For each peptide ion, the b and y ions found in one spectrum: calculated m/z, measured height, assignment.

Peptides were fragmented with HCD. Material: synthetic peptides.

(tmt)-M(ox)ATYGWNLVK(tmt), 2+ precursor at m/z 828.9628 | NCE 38
376.276 100 y1
377.206 12 b1
448.243 6 b2
475.344 29 y2
549.290 5 b3
588.428 16 y3
702.471 23 y4
712.354 4 b4
769.375 4 b5
888.550 9 y5
945.572 21 y6
955.455 3 b6
1069.497 4 b7
1108.635 17 y7
1182.582 3 b8
1209.683 6 y8
1280.720 9 y9

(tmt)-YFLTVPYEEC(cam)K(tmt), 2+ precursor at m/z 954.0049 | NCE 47
376.276 12 y1
393.234 100 b1
536.306 10 y2
540.302 57 b2
653.386 22 b3
665.349 4 y3
754.434 8 b4
794.392 2 y4
957.455 1 y5
1054.508 3 y6

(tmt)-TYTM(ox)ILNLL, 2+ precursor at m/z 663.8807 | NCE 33
132.102 4 y1
245.186 21 y2
331.218 3 b1
359.229 5 y3
494.281 6 b2
595.329 14 b3
742.364 100 b4
855.448 94 b5
968.532 30 b6
1082.575 36 b7

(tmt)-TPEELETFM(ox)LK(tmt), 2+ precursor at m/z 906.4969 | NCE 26
331.218 100 b1
376.276 28 y1
489.360 15 y2
557.313 14 b3
636.395 8 y3
686.356 18 b4
741.392 23 y10^2+
783.464 7 y4
928.482 19 b6
1013.554 10 y6
1029.530 8 b7
1126.638 10 y7
1176.599 8 b8
1255.681 8 y8
1323.634 6 b9
1384.723 2 y9
1436.718 8 b10
1481.776 54 y10

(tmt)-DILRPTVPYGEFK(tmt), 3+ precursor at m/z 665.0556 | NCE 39
262.176 2 y2^2+
345.197 81 b1
364.237 71 b4^2+
376.276 85 y1
412.763 3 b5^2+
436.739 3 y5^2+
458.281 59 b2
463.287 28 b6^2+
485.266 43 y6^2+
512.821 20 b7^2+
523.344 81 y2
534.800 3 y7^2+
561.348 20 b8^2+
571.365 43 b3
633.850 1 y9^2+
642.879 14 b9^2+
652.387 18 y3
671.390 14 b10^2+
709.408 87 y4
711.901 5 y10^2+
727.466 12 b4
735.911 39 b11^2+
768.443 11 y11^2+
809.446 10 b12^2+
824.985 47 y12^2+
872.472 42 y5
925.567 6 b6
969.524 100 y6
1024.635 14 b7
1068.593 6 y7
1169.640 2 y8
1266.693 16 y9
1284.751 3 b9
1341.773 3 b10
1470.815 6 b11

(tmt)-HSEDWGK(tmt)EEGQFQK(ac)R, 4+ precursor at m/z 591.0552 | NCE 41
175.119 61 y1
184.118 22 b1^2+
227.634 26 b2^2+
269.149 10 y6^3+
292.156 21 b3^2+
310.679 3 y4^2+
345.224 35 y2
349.669 64 b4^2+
367.229 100 b1
433.568 5 b7^3+
442.709 6 b5^2+
454.261 35 b2
471.219 11 b6^2+
473.283 43 y3
555.297 11 y11^3+
583.304 26 b3
620.352 57 y4
649.848 8 b7^2+
698.331 100 b4
710.891 3 y9^2+
714.370 6 b8^2+
739.402 13 y10^2+
748.410 12 y5
805.432 31 y6
832.441 3 y11^2+
934.474 10 y7
1063.517 4 y8

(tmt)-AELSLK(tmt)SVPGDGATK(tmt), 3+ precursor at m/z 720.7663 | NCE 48
301.207 42 b1
376.276 44 y1
430.250 100 b2
477.323 25 y2
543.334 45 b3
548.361 9 y3
550.858 30 b6^2+
594.374 16 b7^2+
605.382 49 y4
630.366 59 b4
643.908 2 b8^2+
720.409 12 y5
743.450 18 b5
777.430 11 y6
874.483 28 y7
973.552 3 y8
1100.708 3 b6

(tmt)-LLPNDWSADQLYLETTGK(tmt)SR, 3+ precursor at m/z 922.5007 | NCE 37
175.119 17 y1
262.151 5 y2
338.719 4 y4^2+
343.254 100 b1
389.243 3 y5^2+
439.766 15 y6^2+
456.338 97 b2
504.288 4 y7^2+
560.830 7 y8^2+
619.409 2 y3
642.361 16 y9^2+
667.434 10 b4
676.430 10 y4
698.904 8 y10^2+
762.933 34 y11^2+
777.478 13 y5
782.461 71 b5
820.446 8 y12^2+
855.965 7 y13^2+
878.526 26 y6
899.481 11 y14^2+
968.540 19 b6
992.521 24 y15^2+
1007.568 34 y7
1050.034 7 y16^2+
1055.572 13 b7
1107.055 5 y17^2+
1120.652 37 y8
1155.582 49 y18^2+
1212.124 9 y19^2+
1241.636 24 b9
1283.716 41 y9
1296.192 5 b19^2+
1369.695 12 b10
1396.800 14 y10
1482.779 5 b11
1524.858 9 y11
1639.885 7 y12
1710.922 4 y13
1797.954 4 y14

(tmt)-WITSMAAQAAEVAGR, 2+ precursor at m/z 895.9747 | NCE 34
175.119 26 y1
232.140 6 y2
303.178 11 y3
402.246 28 y4
416.250 100 b1
529.334 62 b2
602.326 4 y6
630.381 26 b3
673.363 12 y7
717.413 21 b4
801.421 12 y8
848.454 19 b5
872.458 21 y9
919.491 18 b6
943.496 18 y10
990.528 12 b7
1074.536 9 y11
1118.587 6 b8
1161.568 19 y12
1189.624 9 b9
1262.616 37 y13
1375.700 22 y14
1616.830 5 b14

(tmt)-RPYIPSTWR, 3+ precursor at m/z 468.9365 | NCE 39
175.119 58 y1
193.639 13 b1^2+
242.166 2 b2^2+
323.669 11 y5^2+
323.697 25 b3^2+
361.198 8 y2
380.239 16 b4^2+
386.271 10 b1
428.766 10 b5^2+
462.246 11 y3
472.282 20 b6^2+
483.324 1 b2
522.806 18 b7^2+
549.278 30 y4
615.845 7 b8^2+
646.331 100 y5
759.471 6 b4
943.556 2 b6
1019.531 10 y8
1044.604 1 b7

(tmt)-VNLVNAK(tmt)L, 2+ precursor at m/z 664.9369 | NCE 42
329.239 82 b1
443.282 100 b2
489.360 42 y2
556.366 84 b3
560.397 32 y3
599.390 13 b7^2+
655.434 55 b4
674.440 69 y4
769.477 34 b5
773.508 38 y5
840.514 24 b6
886.592 12 y6
1000.635 21 y7